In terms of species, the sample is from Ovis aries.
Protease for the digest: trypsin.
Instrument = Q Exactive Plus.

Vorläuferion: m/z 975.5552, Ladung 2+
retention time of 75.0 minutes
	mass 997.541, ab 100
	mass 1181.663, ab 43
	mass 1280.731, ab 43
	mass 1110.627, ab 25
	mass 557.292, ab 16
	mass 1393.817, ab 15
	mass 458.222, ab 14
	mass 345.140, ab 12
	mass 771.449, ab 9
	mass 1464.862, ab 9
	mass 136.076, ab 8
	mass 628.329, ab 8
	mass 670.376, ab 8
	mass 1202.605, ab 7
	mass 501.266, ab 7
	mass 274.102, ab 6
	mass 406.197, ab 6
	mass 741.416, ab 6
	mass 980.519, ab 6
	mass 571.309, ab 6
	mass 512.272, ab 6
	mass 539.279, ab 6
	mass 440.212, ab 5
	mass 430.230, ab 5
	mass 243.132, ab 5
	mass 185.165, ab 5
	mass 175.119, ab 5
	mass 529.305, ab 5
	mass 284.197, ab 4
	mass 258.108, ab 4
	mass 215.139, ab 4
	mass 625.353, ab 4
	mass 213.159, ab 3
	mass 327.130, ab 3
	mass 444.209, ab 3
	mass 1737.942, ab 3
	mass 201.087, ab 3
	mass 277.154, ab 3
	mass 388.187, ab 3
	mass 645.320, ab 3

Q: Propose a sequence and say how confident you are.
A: LVSGEAIVAIPELNIQQR
How sure: 0.99

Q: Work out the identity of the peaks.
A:
y1+ 175.119
a2+ 185.165
int(EA) 201.087
b2+ 213.159
int(EL-CO) 215.139
int(EL) 243.132
int(GEA) 258.108
int(SGE) 274.102
int(AIV) 284.197
int(SGEA) 345.140
b6-H2O+ 539.279
b6+ 557.292
b7+ 670.376
y6+ 771.449
y8-NH3+ 980.519
y8+ 997.541
y9+ 1110.627
y10+ 1181.663
y11+ 1280.731
y12+ 1393.817
y13+ 1464.862
y16+ 1737.942

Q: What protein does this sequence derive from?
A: Mannosidase beta (MANBA, A0AC11BGC5), residues 246 to 263 (other genes whose proteins hold it: 1).